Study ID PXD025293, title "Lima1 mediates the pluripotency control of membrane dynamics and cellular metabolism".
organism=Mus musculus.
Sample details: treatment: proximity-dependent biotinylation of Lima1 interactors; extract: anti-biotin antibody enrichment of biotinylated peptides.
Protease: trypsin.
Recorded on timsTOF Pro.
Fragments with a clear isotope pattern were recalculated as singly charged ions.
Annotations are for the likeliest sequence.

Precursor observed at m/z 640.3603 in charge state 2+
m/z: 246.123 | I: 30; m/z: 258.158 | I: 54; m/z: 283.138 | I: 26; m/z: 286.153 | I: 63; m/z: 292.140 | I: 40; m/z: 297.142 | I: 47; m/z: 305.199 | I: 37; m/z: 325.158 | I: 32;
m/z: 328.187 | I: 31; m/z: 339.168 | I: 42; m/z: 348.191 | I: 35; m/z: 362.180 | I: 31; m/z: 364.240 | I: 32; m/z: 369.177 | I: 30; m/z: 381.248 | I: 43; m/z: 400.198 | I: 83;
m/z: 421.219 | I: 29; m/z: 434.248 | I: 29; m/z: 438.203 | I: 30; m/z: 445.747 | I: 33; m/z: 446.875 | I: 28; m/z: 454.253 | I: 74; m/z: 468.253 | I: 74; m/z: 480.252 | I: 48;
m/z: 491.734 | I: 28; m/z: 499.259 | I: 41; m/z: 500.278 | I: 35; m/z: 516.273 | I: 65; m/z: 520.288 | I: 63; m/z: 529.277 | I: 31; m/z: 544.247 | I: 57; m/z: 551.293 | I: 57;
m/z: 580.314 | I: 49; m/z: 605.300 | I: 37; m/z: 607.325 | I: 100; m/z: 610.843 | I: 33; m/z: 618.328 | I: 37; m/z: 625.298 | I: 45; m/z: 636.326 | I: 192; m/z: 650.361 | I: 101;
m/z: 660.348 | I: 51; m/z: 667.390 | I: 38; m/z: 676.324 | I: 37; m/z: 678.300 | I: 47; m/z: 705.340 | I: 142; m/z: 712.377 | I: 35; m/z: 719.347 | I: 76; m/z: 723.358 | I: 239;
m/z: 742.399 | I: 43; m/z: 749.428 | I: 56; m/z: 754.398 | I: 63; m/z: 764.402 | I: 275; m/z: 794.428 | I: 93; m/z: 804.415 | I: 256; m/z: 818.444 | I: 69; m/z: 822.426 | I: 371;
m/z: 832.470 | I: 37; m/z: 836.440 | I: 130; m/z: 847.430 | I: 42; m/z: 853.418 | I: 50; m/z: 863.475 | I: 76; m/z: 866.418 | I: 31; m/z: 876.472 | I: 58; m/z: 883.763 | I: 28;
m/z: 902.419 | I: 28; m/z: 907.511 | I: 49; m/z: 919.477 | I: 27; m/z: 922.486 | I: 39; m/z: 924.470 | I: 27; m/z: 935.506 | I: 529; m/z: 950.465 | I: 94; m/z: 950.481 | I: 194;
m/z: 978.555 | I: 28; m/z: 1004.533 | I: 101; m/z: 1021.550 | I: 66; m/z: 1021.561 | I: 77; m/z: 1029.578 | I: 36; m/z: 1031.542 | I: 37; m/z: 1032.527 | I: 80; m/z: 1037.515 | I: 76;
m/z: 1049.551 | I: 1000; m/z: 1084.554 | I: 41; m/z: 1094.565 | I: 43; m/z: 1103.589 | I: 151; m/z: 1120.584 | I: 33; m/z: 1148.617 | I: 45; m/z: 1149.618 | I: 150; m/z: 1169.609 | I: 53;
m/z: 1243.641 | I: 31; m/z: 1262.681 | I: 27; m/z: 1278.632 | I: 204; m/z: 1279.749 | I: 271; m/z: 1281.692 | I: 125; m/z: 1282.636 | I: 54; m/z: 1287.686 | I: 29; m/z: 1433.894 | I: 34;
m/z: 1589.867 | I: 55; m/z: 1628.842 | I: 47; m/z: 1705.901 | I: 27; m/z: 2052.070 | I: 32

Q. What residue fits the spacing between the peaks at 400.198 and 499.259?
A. The match is valine (V): gap 99.061, residue mass 99.068.

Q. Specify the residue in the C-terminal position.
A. L/I = leucine or isoleucine.

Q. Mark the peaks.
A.
258.158,a2
286.153,b2
328.187,y3-NH3
362.180,b6(2+)
400.198,b3
468.253,b8(2+)
499.259,b4
516.273,b9-H2O(2+)
636.326,b5
705.340,b6-H2O
723.358,b6
794.428,a7
804.415,b7-H2O
822.426,b7
907.511,a8
935.506,b8
1021.550,a9
1031.542,b9-H2O
1032.527,b9-NH3
1049.551,b9
1148.617,b10

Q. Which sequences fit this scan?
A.
  VWNVHSVLNVL [0.99]

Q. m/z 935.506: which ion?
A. m/z 935.506 = b8; the first 8 residues (VWNVHSVL), charge 1+.